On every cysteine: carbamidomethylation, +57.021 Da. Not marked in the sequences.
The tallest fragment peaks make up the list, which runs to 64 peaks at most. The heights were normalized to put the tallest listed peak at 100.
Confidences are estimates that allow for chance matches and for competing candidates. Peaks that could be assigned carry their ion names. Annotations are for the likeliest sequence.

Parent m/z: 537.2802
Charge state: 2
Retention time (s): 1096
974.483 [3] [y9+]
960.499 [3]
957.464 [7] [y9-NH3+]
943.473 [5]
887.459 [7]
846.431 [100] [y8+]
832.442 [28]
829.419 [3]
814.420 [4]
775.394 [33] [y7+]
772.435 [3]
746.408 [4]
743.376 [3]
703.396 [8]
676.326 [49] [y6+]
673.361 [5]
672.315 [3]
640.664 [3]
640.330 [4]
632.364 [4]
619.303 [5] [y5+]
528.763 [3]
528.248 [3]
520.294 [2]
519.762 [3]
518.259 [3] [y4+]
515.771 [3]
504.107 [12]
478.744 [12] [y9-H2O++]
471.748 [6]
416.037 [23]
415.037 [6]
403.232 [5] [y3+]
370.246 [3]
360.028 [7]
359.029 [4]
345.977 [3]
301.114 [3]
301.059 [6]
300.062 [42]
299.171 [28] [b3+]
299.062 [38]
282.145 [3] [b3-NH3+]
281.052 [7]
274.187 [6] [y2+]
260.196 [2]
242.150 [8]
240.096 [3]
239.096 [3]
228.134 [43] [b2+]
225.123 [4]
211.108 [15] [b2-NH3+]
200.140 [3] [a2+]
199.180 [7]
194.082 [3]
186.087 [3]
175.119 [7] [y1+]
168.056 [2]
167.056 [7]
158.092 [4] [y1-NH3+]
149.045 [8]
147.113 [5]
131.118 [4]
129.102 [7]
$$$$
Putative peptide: VQAVGTDEVR, probability 0.99
Molecular formula: C44H76N14O17; Monoisotopic mass: 1072.5513 Da; Error: -5.1 ppm; From protein: BTB/POZ domain-containing protein 17 (Btbd17, Q9DB72); Protein positions: 69-78; Protein's organism: Mus musculus; Observed mass: 1072.546 Da; Residues the ladder does not order: none
Probable co-eluting peptide: IQEAGTEVVK [z=2] - y1+ 147.11, b2+ 242.15, y6+ 632.36, y7+ 703.40, y8+ 832.44, y9+ 960.50

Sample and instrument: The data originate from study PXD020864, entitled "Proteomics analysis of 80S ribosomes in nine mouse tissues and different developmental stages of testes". Origin (species): Mus musculus. Sample conditions: material: brain; time: adult; extract: 80S ribosome (monosome) proteins. Protease used: trypsin. The spectra come from Orbitrap Fusion Lumos, and fragmentation was by HCD.